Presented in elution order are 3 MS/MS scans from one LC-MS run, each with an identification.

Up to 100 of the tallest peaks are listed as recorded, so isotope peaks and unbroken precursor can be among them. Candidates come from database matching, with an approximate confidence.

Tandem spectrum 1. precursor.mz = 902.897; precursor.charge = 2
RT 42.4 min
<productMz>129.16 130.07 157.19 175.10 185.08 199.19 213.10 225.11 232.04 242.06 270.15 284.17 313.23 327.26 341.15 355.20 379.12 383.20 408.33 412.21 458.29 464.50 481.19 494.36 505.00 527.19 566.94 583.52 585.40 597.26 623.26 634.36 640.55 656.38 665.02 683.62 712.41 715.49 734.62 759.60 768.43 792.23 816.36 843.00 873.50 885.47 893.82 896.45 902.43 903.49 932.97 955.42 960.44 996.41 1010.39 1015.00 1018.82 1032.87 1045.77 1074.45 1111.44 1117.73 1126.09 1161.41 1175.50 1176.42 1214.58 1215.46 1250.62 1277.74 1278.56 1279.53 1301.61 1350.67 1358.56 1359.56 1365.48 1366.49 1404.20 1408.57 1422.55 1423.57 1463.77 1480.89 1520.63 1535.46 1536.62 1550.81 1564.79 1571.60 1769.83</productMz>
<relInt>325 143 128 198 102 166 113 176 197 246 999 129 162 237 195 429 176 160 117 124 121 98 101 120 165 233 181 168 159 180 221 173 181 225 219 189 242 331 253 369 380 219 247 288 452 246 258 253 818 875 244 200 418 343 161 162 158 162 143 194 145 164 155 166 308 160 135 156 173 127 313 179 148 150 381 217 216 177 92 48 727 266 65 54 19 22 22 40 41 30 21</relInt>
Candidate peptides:
#1 VGLIGSCTNSSYEDM[+15.9949]GR (prob. 90%)
Labelled peaks: y1 175.10 | y2 232.04 | y3 379.12 | y4 494.36 | y5 623.26 | y7 873.50 | y8 960.44 | y9 1074.45 | y10 1175.50 | y11 1278.56 | y12 1365.48 | y13 1422.55 | y14 1535.46 | y14^2 768.43 | b2 157.19 | b3 270.15 | b4 383.20 | b14-18 1408.57 | a2 129.16 | precursor-18^2 893.82 | y10 iso1 1176.42 | y11 iso1 1279.53 | y12 iso1 1366.49 | y13 iso1 1423.57 | y14 iso1 1536.62

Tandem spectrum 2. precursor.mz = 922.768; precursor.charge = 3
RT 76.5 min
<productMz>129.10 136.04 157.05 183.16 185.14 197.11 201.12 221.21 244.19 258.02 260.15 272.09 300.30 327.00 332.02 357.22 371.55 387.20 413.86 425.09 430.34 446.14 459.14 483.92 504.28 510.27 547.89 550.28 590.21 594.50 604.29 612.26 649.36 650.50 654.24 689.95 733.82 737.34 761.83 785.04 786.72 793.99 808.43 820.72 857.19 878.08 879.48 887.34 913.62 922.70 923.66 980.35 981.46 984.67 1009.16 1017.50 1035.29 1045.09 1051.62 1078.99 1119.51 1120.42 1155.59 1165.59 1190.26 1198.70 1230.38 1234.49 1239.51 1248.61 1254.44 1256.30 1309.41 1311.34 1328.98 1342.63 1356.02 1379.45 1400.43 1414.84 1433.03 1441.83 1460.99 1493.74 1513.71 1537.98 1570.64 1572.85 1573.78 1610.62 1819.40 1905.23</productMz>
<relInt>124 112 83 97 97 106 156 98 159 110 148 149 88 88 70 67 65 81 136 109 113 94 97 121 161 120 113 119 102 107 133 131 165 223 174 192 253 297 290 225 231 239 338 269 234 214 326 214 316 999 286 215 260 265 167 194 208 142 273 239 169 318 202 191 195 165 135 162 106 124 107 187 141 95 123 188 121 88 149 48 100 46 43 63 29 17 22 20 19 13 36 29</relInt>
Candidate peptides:
#1 EKLCYVALDFEQEM[+15.9949]ATAASSSSLEK (prob. 90%)
Labelled peaks: y6 650.50 | y7 737.34 | y8 808.43 | y9 879.48 | y11 1051.62 | b2 258.02 | b13^2 785.04 | y1-18 129.10 | y4-17 459.14 | a4 446.14 | y22^2 or y12 1198.70 | imm. Y 136.04

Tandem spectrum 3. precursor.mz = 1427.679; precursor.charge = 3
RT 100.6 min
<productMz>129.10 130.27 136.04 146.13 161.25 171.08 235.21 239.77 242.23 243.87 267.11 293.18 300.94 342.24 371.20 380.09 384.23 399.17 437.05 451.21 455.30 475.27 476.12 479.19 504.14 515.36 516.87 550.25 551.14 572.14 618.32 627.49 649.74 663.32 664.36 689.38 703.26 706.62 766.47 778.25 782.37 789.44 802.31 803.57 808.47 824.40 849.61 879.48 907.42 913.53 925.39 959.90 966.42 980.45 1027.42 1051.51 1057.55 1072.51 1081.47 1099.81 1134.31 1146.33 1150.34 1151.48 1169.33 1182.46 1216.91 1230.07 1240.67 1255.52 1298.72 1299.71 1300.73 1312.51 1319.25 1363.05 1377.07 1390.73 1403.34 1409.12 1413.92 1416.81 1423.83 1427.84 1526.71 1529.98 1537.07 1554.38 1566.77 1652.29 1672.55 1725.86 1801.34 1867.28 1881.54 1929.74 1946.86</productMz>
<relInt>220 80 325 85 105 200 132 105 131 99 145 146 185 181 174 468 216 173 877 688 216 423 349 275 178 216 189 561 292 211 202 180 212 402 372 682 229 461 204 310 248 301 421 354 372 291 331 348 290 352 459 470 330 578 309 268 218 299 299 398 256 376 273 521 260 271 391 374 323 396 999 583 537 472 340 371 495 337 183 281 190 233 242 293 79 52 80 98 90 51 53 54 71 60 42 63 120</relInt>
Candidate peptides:
#1 LCYVALDFEQEM[+15.9949]ATAASSSSLEKSYELPDGQVITIGNER (prob. 90%)
Labelled peaks: y4 475.27 | y6 689.38 | y7 802.31 | y9^2 515.36 | y12 1298.72 | y12^2 649.74 | y13^2 706.62 | y19^2 1081.47 | y23^2 1255.52 | y26^2 1377.07 | b3 380.09 | b4 479.19 | b5 550.25 | b6 663.32 | b7 778.25 | b8 925.39 | b18 1946.86 | y27-18^2 1403.34 | b8-18 907.42 | b18-17 1929.74 | y8^2 or a4 451.21 | y19-17^2 or y19-18^2 1072.51 | b10 or b22^2 1182.46 | imm. Y 136.04 | y12 iso1 1299.71

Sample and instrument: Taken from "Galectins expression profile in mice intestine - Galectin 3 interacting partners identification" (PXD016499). Organism: Mus musculus. The sample: strain: C57BL/6; material: jejunum enterocytes. Enzyme: trypsin. The technique used to fragment the peptides was HCD. Fragment tolerance: 0.5 m/z.